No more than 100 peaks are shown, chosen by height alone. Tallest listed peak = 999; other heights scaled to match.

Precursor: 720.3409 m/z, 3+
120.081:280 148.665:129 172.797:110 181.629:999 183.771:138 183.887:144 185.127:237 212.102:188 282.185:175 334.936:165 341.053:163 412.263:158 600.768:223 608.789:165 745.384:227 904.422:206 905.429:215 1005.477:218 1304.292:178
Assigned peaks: 904.42 y7, 1005.48 y8, 608.79 y10++, 185.13 b2, 412.26 b4, 120.08 Imm-F, 905.43 y7 isotope
Likeliest peptide: IAINMDPTSPNTFDNAYFK (confidence 90%)
Modified residues: none | Formula: C97H143N23O31S | Precursor error: -1.5 ppm | Intensity explained: 34% | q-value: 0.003 | Neutral mass: 2158.001 Da | Order not fixed by the main ion series: I1-A2, I3-N4, M5-S9, P10-N11, F13-K19

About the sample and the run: Species sampled: Arabidopsis thaliana. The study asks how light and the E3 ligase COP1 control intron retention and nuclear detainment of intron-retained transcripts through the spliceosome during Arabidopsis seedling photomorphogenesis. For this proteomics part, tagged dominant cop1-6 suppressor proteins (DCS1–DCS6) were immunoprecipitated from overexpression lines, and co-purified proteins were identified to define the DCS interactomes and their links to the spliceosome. Conditions of this sample: genotype: DCS3 overexpression (HA tag); treatment: immunoprecipitation bait DCS3 (HA tag). Digestion of the proteins employed trypsin. Tandem mass spectra were obtained on Orbitrap Fusion by means of HCD fragmentation.